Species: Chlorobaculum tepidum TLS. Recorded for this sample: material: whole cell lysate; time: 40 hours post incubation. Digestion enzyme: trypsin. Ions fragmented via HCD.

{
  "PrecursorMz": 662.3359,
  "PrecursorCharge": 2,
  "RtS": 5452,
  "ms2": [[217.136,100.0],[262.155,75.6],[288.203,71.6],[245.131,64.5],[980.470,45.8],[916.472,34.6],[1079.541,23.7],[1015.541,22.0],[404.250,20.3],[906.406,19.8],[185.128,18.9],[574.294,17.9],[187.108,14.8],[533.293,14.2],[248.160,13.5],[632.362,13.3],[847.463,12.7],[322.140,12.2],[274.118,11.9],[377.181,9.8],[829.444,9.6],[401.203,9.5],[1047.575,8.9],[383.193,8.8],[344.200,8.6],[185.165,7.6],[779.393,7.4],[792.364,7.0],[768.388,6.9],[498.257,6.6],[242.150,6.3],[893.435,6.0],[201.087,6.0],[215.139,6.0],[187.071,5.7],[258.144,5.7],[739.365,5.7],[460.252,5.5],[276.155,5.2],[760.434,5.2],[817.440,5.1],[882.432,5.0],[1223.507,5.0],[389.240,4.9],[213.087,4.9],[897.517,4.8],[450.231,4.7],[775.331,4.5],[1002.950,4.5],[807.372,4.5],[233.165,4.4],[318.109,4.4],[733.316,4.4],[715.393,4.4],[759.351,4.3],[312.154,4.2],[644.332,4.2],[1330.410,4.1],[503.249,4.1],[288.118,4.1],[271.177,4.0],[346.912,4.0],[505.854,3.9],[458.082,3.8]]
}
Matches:
  MLVSNM[Oxidation]VEGVTK - 99%
Chemical formula: C55H98N14O19S2 | Monoisotopic mass: 1322.6574 Da | Error: -0.1 ppm | Intensity explained: 46% | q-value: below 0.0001 | Protein: Large ribosomal subunit protein uL6 (rplF, Q8KAI6) | Organism: Chlorobaculum tepidum | Order not shown by the fragments: M1-L2, G9-V10, T11-K12
Peaks accounted for:
* 217.136 = a2
* 245.131 = b2
* 980.470 = y9
* 916.472 = y9-CH4SO
* 1079.541 = y10
* 1015.541 = y10-CH4SO
* 404.250 = y4
* 533.293 = y5
* 248.160 = y2
* 632.362 = y6
* 829.444 = y8-CH4SO
* 344.200 = b3
* 779.393 = y7
* 893.435 = y8
* 258.144 = int. GVT
* 715.393 = y7-CH4SO